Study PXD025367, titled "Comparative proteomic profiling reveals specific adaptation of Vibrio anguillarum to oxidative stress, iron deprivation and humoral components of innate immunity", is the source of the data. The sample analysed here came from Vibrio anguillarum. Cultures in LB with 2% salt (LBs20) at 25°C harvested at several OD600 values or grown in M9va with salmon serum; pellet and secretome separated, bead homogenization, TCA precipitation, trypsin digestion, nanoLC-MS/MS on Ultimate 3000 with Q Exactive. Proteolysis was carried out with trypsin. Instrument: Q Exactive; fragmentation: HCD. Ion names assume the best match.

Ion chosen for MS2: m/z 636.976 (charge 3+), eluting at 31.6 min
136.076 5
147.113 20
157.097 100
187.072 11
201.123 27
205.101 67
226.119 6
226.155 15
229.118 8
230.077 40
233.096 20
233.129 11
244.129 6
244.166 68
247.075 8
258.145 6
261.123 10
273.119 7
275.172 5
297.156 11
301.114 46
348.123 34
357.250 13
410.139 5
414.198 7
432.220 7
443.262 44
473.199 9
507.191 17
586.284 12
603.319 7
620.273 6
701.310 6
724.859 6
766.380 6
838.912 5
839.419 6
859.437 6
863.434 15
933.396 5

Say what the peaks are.
y1 +K 147.113; y2 +P 244.166; y3 +L 357.250; y5 +MD 603.319; y6 +Y 766.380; y7 +P 863.434; y7^2+ 432.220; y13^2+ 724.859; y15^2+ +DI 838.912; b2 +TM 233.096; b3 +D 348.123; b9 933.396; y2-H2O 226.155; a2 205.101; int(DI-CO) 201.123; int(DI) 229.118; int(GGD) 230.077; int(PY-CO) 233.129; int(DK) 244.129; int(MD) 247.075; int(PY) 261.123; int(YMD) 410.139; int(PYMD) 507.191; int(PYMDL) 620.273; imm(Y) 136.076; y15^2+ isotope 839.419

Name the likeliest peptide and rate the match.
TMDIGGDKDLPYMDLPK [99%]

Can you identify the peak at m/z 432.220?
m/z 432.220, ion y7^2+, the last 7 residues (PYMDLPK), charge 2+.